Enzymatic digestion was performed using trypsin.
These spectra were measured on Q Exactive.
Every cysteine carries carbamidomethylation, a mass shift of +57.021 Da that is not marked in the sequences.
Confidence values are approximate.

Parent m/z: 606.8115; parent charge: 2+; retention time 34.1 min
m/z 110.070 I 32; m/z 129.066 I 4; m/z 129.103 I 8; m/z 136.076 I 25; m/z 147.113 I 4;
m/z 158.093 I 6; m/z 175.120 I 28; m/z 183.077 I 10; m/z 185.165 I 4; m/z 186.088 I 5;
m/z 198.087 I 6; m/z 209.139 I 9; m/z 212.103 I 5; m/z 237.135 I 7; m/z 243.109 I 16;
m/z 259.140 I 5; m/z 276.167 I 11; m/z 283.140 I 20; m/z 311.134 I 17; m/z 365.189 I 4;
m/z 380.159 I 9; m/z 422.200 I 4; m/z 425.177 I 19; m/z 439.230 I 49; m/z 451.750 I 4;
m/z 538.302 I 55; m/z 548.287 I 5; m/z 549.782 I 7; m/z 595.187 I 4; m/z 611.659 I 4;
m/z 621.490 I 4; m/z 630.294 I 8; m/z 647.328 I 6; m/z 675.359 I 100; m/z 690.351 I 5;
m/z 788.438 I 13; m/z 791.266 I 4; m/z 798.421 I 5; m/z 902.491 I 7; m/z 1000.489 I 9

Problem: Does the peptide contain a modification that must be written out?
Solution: Yes, namely cyclisation to pyroglutamate on the N-terminus.

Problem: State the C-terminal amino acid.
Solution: Arginine, written R.

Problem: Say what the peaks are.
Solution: y1 +R (175.120); y2 +T (276.167); y3 +Y (439.230); y4 +V (538.302); y5 +H (675.359); y6 +L (788.438); y7 +N (902.491); y7²⁺ (451.750); b2 +(pyro)-QA (183.077); b4 +GA (311.134); b5 +N (425.177); y1-NH3 (158.093); y2-NH3 (259.140); y3-NH3 (422.200); a3 (212.103); a4 (283.140); int AG (129.066); int AN (186.088); int HV-CO (209.139); int HV (237.135); int GAN (243.109); immonium H (110.070); immonium Y (136.076)

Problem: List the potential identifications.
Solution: (pyro)-QAGANLHVYTR (confidence 0.99)

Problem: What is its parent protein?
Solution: 3-hydroxyacid dehydrogenase (TPE_2051, S5ZW25, Treponema pedis), residues 26 to 36.

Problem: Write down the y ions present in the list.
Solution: y1, y2, y3, y4, y5, y6 and y7.

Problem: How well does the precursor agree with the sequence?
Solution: The deviation from the calculated m/z of 606.8096 is +3.1 ppm.

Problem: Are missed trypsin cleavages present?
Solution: Count: 0.